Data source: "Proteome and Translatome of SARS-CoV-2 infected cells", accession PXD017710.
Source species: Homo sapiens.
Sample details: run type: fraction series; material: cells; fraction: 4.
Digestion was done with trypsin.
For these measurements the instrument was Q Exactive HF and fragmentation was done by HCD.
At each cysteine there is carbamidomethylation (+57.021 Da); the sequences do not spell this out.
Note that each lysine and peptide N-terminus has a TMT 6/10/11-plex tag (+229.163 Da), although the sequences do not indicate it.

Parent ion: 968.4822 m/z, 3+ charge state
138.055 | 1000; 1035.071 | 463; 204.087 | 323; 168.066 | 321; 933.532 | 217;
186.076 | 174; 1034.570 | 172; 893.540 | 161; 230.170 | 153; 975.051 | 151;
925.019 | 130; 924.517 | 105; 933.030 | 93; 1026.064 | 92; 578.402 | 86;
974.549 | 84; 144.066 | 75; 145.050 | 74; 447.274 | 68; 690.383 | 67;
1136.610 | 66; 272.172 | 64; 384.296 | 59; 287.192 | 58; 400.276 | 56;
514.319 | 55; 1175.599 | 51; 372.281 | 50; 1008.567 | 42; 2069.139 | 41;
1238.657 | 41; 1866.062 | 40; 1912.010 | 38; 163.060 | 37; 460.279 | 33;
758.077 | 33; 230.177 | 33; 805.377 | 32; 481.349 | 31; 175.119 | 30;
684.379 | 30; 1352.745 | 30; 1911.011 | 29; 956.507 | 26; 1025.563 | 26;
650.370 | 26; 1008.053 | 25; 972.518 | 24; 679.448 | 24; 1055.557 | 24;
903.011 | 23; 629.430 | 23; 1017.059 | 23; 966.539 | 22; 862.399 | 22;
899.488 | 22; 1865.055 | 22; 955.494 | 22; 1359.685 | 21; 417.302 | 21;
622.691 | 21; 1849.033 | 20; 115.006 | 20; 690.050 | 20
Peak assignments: {"175.119": "y1 +R", "272.172": "y2 +P", "629.430": "y3 +K", "893.540": "y5 +TY", "447.274": "y5 2+", "1008.567": "y6 +D", "1238.657": "y8 +TE", "287.192": "b1 +G", "400.276": "b2 +L", "514.319": "b3 +N", "972.518": "b7", "955.494": "b7-NH3", "1055.557": "b8-H2O", "372.281": "a2", "138.055": "oxonium HexNAc fragment", "144.066": "oxonium HexNAc fragment", "168.066": "oxonium HexNAc-2H2O", "186.076": "oxonium HexNAc-H2O", "204.087": "oxonium HexNAc", "690.050": "Y1 3+", "933.030": "Y0 2+", "1034.570": "Y1 2+", "1865.055": "Y0", "230.170": "tag ion", "1866.062": "Y0 isotope"}
Putative peptide: GLNLTEDTYKPR, glycosylated (about 1038 Da of glycan, composition uncertain)
Confidence: probable
Neutral mass: 2902.425 Da